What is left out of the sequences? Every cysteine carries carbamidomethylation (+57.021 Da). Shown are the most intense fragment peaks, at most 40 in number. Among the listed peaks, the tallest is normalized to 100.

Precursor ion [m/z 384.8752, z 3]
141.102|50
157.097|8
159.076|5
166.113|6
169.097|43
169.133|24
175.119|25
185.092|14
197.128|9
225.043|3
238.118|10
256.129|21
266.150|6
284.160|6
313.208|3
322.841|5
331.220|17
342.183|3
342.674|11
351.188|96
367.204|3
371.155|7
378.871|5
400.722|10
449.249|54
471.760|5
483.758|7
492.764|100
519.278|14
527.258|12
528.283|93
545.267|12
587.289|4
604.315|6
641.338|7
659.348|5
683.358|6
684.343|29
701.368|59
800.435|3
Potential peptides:
  PASPVPGSERR (very strong, 99%)
PTMs: none
Chemical formula: C48H81N17O16
Mass error: -0.8 ppm
Bond coverage: 8 of 10
Organism: Homo sapiens
Order not fixed by the main ion series: G7-E9
Interpreted peaks:
141.10 a2
157.10 int. SP-28
159.08 int. AS
166.11 y2(2+)
169.10 b2
169.13 int. PV-28
175.12 y1
185.09 int. SP
197.13 int. PV
238.12 b3-18
256.13 b3
266.15 int. SPV-18
284.16 int. SPV
313.21 y2-18
331.22 y2
342.18 y6-18(2+)
342.67 y6-17(2+)
351.19 y6(2+)
371.16 int. PGSE
378.87 precursor-18(3+)
400.72 y7(2+)
449.25 y8(2+)
483.76 y9-18(2+)
492.76 y9(2+)
519.28 y10-18(2+)
527.26 int. PGSER
528.28 y10(2+)
587.29 y5-17
604.32 y5
683.36 y6-18
684.34 y6-17
701.37 y6
800.44 y7

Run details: The origin of the sample is Homo sapiens. The peptides come from proteins digested with trypsin. Ions fragmented via HCD.